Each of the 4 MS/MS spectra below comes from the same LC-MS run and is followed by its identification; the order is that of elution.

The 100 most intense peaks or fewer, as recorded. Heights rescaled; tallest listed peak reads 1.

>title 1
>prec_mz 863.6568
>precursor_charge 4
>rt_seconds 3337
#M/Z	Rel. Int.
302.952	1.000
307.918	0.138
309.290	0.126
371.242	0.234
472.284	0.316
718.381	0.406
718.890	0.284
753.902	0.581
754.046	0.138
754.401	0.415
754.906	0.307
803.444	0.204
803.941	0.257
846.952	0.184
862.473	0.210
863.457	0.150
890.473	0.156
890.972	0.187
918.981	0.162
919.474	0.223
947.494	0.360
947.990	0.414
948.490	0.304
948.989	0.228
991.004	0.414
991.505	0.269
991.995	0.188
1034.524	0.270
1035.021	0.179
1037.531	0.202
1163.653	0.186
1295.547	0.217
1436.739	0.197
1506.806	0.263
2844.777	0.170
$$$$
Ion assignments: 472.28 y4, 1163.65 y10, 718.38 y13 2+ +GSQ, 1506.81 y14 +A, 753.90 y14 2+, 803.44 y15 2+ +V, 846.95 y16 2+ +S, 890.47 y17 2+ +S, 918.98 y18 2+ +G, 947.49 y19 2+ +G, 991.00 y20 2+ +S, 1034.52 y21 2+ +S, 371.24 b3 +LTR, 1295.55 b12, 754.40 y14 2+ iso1, 754.91 y14 2+ iso2, 803.94 y15 2+ iso1, 890.97 y17 2+ iso1, 947.99 y19 2+ iso1, 948.49 y19 2+ iso2, 948.99 y19 2+ iso3, 991.51 y20 2+ iso1, 1035.02 y21 2+ iso1
Interpretation: LTRYSQGDDDGSSSSGGSSVAGSQSTLFKDSPLR isolated at M+2 (fairly high, 90%)
Modified residues: none
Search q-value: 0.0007
From protein: SUN domain-containing protein 2 (SUN2, Q9UH99)
Protein positions: 8-41
Protein's organism: Homo sapiens
Precursor neutral mass: 3450.598 Da (M+2 peak)

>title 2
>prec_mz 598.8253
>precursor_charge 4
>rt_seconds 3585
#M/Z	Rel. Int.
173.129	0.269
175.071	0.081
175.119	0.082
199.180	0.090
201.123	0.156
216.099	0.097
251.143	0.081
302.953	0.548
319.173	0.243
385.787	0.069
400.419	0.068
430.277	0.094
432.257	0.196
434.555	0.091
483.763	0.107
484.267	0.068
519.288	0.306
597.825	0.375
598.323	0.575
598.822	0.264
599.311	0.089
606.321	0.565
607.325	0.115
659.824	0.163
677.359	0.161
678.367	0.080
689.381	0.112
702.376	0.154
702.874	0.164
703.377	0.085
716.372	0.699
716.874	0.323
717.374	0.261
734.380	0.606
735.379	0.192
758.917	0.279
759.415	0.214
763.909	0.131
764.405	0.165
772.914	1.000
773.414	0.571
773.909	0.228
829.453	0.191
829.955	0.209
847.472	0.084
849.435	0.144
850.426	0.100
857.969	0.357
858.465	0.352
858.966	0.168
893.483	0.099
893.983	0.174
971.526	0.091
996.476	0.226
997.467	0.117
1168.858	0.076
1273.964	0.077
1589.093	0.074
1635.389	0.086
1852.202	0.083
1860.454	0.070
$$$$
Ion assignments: 175.12 y1 +R, 319.17 y3 +SG, 432.26 y4 +L, 519.29 y5 +S, 606.32 y6 +S, 677.36 y7 +A, 734.38 y8 +G, 847.47 y9 +L, 702.38 y15 2+, 659.82 b12 2+, 716.37 b13 2+ +L, 772.91 b14 2+ +L, 829.45 b15 2+ +L, 857.97 b16 2+ +G, 893.48 b17 2+ +A, 251.14 y5-H2O 2+, 763.91 b14-H2O 2+, 764.41 b14-NH3 2+, 173.13 int(SL-CO), 175.07 int(SS), 201.12 int(SL), 216.10 int(GAS), 607.33 y6 iso1, 678.37 y7 iso1, 702.87 y15 2+ iso1, 703.38 y15 2+ iso2, 716.87 b13 2+ iso1, 717.37 b13 2+ iso2, 735.38 y8 iso1, 773.41 b14 2+ iso1, 773.91 b14 2+ iso2, 829.96 b15 2+ iso1, 858.47 b16 2+ iso1, 858.97 b16 2+ iso2, 893.98 b17 2+ iso1
Interpretation: QLEAARYRSDGALLLGASSLSGR isolated at M+1 (high, 99%)
Modified residues: none
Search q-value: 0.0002
From protein: Methylosome protein WDR77 (WDR77, Q9BQA1)
Protein positions: 30-52
Protein's organism: Homo sapiens
Precursor neutral mass: 2391.272 Da (M+1 peak)

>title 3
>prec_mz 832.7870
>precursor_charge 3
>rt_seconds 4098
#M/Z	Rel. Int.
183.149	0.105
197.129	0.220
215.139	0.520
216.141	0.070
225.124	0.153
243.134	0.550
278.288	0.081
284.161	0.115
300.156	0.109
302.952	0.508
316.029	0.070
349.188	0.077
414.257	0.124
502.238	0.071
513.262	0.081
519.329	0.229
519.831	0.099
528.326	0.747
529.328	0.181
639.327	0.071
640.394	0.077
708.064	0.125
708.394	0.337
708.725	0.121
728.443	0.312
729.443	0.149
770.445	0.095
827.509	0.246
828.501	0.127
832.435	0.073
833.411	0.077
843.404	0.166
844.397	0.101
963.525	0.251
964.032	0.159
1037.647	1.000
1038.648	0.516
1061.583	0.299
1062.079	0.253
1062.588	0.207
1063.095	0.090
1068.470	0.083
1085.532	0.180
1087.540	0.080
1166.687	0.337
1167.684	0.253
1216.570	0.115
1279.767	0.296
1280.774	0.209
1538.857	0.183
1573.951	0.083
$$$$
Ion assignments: 528.33 y5, 728.44 y7 +SI, 827.51 y8 +V, 414.26 y8 2+, 1037.65 y10 +PI, 519.33 y10 2+, 1166.69 y11 +E, 1279.77 y12 +I, 640.39 y12 2+, 1538.86 y14 +C[+57.0215]V, 963.53 y18 2+, 1061.58 y20 2+ +PV, 708.06 y20 3+, 243.13 b2 +EI, 1216.57 b11, 225.12 b2-H2O, 639.33 b6-H2O, 215.14 a2, 197.13 int(PV), 284.16 int(PVS), 513.26 int(PVSTQ), 216.14 a2 iso1, 519.83 y10 2+ iso1, 529.33 y5 iso1, 708.39 y20 3+ iso1, 708.73 y20 3+ iso2, 729.44 y7 iso1, 964.03 y18 2+ iso1, 1038.65 y10 iso1, 1062.08 y20 2+ iso1, 1062.59 y20 2+ iso2, 1063.10 y20 2+ iso3, 1167.68 y11 iso1, 1280.77 y12 iso1
Interpretation: EIMPVSTQAC[+57.0215]VIEPIVSIPKAGR isolated at M+1 (fairly high, 90%)
Modified residues: carbamidomethylation on C10
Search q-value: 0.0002
From protein: Histone acetyltransferase KAT6A (KAT6A, Q92794)
Protein positions: 1178-1200
Protein's organism: Homo sapiens
Precursor neutral mass: 2495.339 Da (M+1 peak)

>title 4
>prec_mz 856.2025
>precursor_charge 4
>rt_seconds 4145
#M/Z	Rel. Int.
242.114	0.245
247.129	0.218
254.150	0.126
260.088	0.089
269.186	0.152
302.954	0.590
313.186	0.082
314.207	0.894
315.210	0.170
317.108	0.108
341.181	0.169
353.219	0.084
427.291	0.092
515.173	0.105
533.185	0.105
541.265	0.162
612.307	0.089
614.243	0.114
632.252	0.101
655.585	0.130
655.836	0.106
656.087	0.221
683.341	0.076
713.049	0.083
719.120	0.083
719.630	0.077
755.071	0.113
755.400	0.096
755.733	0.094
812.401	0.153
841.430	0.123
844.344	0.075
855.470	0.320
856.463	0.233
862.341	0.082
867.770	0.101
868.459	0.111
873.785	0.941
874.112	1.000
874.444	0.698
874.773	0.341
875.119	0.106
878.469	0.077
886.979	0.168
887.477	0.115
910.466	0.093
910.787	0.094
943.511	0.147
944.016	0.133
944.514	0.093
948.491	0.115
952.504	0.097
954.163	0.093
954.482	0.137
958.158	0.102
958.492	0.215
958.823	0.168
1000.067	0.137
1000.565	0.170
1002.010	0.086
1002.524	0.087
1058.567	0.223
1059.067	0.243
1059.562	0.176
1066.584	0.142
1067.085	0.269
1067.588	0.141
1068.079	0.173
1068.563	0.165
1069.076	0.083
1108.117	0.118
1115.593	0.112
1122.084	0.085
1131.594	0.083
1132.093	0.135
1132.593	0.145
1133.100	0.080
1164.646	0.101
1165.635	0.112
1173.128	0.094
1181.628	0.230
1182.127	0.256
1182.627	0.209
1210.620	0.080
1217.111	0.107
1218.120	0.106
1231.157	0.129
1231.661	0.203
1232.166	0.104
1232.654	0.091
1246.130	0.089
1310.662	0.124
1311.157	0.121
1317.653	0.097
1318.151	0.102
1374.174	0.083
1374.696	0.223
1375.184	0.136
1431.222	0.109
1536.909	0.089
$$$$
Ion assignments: 247.13 y2 +LD, 1066.58 y19 2+, 1181.63 y21 2+ +TE, 1231.16 y22 2+ +V, 314.21 b3 +SIL, 427.29 b4 +L, 868.46 b25 3+, 954.16 b27 3+ +QE, 1058.57 b30 3+ +TVL, 260.09 int(SGD), 317.11 int(GSGD), 315.21 b3 iso1, 1067.09 y19 2+ iso1, 1067.59 y19 2+ iso2, 1182.13 y21 2+ iso1, 1182.63 y21 2+ iso2, 1231.66 y22 2+ iso1, 1232.17 y22 2+ iso2
Interpretation: SILLGSGDSEVTEPDHPVLASIKKEQETVLLD isolated at M+2 (fairly high, 90%)
Modified residues: none
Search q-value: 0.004
From protein: Zinc finger and BTB domain-containing protein 2 (ZBTB2, Q8N680)
Protein positions: 483-514
Protein's organism: Homo sapiens
Precursor neutral mass: 3420.781 Da (M+2 peak)

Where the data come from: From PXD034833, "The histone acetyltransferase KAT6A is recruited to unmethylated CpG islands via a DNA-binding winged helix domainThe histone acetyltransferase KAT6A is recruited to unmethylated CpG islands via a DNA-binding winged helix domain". This sample is of Homo sapiens origin. The sample: strain: HEK293; material: cells; extract: FLAG immunoprecipitation. Proteins were cut into peptides with trypsin. Fragment spectra were generated by HCD and measured on Q Exactive HF.